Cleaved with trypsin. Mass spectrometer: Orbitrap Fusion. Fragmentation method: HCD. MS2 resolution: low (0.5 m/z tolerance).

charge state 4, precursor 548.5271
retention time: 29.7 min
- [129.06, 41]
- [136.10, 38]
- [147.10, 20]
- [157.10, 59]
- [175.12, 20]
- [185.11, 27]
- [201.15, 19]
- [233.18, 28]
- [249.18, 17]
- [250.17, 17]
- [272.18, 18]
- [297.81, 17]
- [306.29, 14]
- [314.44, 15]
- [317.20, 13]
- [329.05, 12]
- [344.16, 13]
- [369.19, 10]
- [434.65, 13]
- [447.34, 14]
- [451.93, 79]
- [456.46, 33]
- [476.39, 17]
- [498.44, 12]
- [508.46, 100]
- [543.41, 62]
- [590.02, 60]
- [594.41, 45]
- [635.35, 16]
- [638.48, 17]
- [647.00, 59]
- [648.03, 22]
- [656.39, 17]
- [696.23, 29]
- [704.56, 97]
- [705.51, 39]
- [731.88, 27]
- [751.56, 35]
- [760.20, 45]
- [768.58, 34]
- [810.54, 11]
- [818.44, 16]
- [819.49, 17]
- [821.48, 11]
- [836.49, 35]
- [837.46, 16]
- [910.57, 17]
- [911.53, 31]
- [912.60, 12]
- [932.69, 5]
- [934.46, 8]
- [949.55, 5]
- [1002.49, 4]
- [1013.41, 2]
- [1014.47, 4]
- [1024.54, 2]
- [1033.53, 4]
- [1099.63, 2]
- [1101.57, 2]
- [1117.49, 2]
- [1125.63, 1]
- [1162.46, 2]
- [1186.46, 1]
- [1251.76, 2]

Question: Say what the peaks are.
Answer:
508.46  y8++
704.56  y11++
451.93  y7++
543.41  b5
590.02  y9++
647.00  y10++
157.10  y1-H2O
760.20  b13++
136.10  immonium Y
751.56  b13-H2O++
768.58  y12++
175.12  y1
272.18  b5++ or y2-NH3
656.39  b6
635.35  b16+++
329.05  b6++
498.44  b9-H2O++
1013.41  b9

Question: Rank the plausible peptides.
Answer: AKNNDLQDNYLTELNRNR
Est. probability: 0.99
Could also be: none close

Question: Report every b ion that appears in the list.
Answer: b5, b6, b9, b13 and b16.